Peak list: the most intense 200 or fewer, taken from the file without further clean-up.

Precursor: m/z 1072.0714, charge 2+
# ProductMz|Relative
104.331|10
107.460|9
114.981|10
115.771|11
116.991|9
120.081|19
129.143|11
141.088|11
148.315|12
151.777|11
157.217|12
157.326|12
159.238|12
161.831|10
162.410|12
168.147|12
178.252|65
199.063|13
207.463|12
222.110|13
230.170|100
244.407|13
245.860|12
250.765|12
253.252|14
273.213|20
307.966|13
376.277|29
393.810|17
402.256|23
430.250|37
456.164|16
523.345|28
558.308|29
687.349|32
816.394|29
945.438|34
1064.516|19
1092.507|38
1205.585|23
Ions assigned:
mz,ion
376.277,y1 +K[+229.1629]
523.345,y2 +F
430.250,b2 +[+229.1629]-AE
558.308,b3 +Q
687.349,b4 +E
816.394,b5 +E
945.438,b6 +E
1092.507,b7 +F
1205.585,b8 +I
273.213,a1
402.256,a2
1064.516,a7
120.081,imm(F)
230.170,whole tag
129.143,tag reporter
Assignment: [+229.1629]-AEQEEEFISNTLFK[+229.1629]
Confidence: very strong, 99%
Monoisotopic mass: 2142.1250 Da; Precursor error: +1.5 ppm; Explained intensity: 57%; Backbone bonds with an ion: 9 of 13; From protein: Coiled-coil domain-containing protein 6 (CCDC6, Q16204); Position in protein: 105-118; Taxon: Homo sapiens; Order not fixed by the main ion series: A1-E2, S9-L12

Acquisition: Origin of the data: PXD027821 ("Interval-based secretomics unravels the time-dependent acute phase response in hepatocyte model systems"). The sample material stems from Homo sapiens. Conditions of this sample: material: secretome (cell culture supernatant). Protein digestion was performed with trypsin. These spectra were measured on Q Exactive.